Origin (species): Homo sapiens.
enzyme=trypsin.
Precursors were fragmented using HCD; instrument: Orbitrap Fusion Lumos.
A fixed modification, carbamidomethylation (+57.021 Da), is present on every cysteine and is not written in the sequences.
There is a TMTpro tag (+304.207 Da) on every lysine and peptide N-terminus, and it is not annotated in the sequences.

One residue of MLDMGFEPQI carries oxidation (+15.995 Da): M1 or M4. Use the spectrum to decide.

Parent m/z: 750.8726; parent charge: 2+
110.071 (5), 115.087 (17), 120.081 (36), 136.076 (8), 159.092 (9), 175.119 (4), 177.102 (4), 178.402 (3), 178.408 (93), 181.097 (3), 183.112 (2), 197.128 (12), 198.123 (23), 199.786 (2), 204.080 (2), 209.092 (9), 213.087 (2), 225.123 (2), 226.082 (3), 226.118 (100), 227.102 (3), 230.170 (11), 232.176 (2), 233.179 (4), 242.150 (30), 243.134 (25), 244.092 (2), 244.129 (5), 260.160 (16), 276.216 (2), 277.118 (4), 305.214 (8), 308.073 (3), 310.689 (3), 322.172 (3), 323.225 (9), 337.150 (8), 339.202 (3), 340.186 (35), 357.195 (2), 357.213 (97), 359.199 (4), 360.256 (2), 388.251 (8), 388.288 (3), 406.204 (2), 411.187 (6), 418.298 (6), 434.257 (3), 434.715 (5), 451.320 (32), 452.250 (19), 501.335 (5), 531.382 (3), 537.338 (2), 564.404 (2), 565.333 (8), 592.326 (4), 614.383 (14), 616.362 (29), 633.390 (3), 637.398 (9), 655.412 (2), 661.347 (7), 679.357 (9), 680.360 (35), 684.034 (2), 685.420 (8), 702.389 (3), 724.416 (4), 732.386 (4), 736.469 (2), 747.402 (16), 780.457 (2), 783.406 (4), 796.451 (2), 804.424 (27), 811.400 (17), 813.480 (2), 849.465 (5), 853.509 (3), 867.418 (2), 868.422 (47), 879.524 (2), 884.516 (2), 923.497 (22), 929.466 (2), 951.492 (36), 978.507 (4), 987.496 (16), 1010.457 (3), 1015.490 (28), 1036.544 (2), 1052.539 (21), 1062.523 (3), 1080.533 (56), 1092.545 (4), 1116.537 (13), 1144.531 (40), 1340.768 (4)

With the modification on M1 there is a fit to b1 at 452.250, b2 at 565.333 and b3 at 680.360; with it on M4 there is not. With the modification at M1, the peptide reads M(+15.99)LDMGFEPQI.

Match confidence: 0.99
Labelled peaks: 120.081 imm F; 242.150 y2-H2O; 243.134 y2-NH3; 260.160 y2; 305.214 intact tag; 339.202 y3-H2O; 340.186 y3-NH3; 357.213 y3; 452.250 b1; 501.335 b2-CH4SO; 537.338 a2; 565.333 b2; 616.362 b3-CH4SO; 680.360 b3; 747.402 b4-CH4SO; 783.406 a4; 804.424 b5-CH4SO; 811.400 b4; 868.422 b5; 951.492 b6-CH4SO; 987.496 a6; 1015.490 b6; 1080.533 b7-CH4SO; 1116.537 a7; 1144.531 b7